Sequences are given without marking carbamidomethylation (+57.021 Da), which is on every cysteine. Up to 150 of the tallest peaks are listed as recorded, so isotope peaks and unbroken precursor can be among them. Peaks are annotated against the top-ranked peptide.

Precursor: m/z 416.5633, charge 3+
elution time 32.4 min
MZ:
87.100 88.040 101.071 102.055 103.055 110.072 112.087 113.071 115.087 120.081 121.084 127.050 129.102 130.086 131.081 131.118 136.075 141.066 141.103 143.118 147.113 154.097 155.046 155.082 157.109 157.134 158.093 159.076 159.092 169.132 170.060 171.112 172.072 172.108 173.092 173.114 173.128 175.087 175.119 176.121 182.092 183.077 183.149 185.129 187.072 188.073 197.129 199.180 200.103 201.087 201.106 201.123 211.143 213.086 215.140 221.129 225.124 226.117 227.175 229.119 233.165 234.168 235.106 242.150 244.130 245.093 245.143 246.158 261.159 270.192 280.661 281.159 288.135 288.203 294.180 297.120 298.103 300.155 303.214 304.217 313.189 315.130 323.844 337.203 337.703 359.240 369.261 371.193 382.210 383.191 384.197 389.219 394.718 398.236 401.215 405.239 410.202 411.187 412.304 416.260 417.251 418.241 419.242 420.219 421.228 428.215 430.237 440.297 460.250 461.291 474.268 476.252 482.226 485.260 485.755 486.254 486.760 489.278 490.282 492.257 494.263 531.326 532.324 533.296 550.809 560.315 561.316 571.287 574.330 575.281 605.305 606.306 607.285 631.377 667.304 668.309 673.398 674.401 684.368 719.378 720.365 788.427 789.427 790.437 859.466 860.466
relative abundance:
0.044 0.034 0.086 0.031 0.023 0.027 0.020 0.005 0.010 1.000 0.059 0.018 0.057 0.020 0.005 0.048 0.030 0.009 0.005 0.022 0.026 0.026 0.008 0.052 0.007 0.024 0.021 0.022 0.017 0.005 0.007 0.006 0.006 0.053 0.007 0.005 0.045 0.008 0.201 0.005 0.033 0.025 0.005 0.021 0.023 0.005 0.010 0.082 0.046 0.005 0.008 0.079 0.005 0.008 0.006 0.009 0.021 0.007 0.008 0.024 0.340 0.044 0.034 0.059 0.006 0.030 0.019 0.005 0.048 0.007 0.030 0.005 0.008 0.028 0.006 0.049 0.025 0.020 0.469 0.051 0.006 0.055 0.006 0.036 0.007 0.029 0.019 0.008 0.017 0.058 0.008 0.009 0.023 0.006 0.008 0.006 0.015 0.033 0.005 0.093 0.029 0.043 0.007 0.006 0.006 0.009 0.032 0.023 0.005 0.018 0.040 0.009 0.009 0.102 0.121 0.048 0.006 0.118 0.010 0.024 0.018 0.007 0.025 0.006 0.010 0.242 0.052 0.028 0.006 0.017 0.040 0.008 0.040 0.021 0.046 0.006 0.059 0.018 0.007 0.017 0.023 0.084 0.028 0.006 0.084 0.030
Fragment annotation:
120.081 Imm-F
303.214 y2
233.165 a2
560.315 y5
175.119 y1
485.755 y9-NH3++
489.278 y4
485.260 y9-H2O++
101.071 Imm-Q
859.466 y8
788.427 y7
201.123 int(DI-CO)
121.084 Imm-F 13C
242.150 int(LQ)
673.398 y6
315.130 int(QAD)
172.108 int(QA-CO)
561.316 y5 13C
304.217 y2 13C
261.159 b2
486.254 y9-NH3++ 13C
200.103 int(QA)
234.168 a2 13C
418.241 y3
337.203 y6++
88.040 Imm-D
430.237 y8++
280.661 y5++
860.466 y8 13C
789.427 y7 13C
157.134 int(IA-CO)
229.119 int(DI)
394.718 y7++
187.072 int(AD)
159.076 int(AD-CO)
158.093 y1-NH3
185.129 int(IA)
300.155 int(ADI)
112.087 Imm-R-NH3
245.143 y4++
674.401 y6 13C
494.263 y9++
575.281 b5
490.282 y4 13C
550.809 y10++
389.219 b3
428.215 int(LQAD)
201.106 int(QA) 13C
371.193 int(ADIA)
401.215 y3-NH3
337.703 y6++ 13C
157.109 y1-H2O
419.242 y3 13C
244.130 int(DK)
421.228 y8-H2O++
790.437 y7 13C2
313.189 int(LQA)
460.250 b4
281.159 y5++ 13C
176.121 y1 13C
188.073 int(AD) 13C
173.114 int(QA-CO) 13C
Likeliest peptide: FLQADIAADKR, almost certain, 99%
PTMs: none; Formula: C55H90N16O17; Monoisotopic mass: 1246.6670 Da; Error: +0.9 ppm; Backbone bonds with an ion: 10 of 10; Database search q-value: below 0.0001; Protein: DNA-directed RNA polymerase subunit beta (rpoB, Q1D7U3); Location: 38-48; Species: Myxococcus xanthus; Stretches of unproven order: none

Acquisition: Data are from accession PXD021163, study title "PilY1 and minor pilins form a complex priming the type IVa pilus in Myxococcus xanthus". Taxonomy: Myxococcus xanthus DK 1622. The sample: strain: DK1622 derivative. The proteins underwent trypsin digestion. For these measurements the instrument was Q Exactive.